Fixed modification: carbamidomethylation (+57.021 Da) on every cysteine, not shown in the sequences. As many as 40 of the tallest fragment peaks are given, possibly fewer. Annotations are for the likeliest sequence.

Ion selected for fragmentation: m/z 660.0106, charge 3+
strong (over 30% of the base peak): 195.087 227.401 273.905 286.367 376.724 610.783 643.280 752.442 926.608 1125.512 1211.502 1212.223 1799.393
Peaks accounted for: 752.44 y7, 376.72 y7++
Likeliest peptide: MAQGAKPGEGGELPGHKVSK
Match confidence: 0.60

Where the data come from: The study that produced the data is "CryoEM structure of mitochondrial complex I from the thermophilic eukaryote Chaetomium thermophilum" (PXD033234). The sample was sourced from Thermochaetoides thermophila. Purified complex I reduced with TCEP, alkylated with IAA, digested on S-Trap, C18 desalted; nanoLC on 50 cm C18 column, 45 min gradient, Orbitrap Fusion Lumos data-dependent HCD. Sample details: material: purified mitochondrial complex I. Peptides were produced with trypsin as the protease. MS2 spectra: HCD, acquired on Orbitrap Fusion Lumos.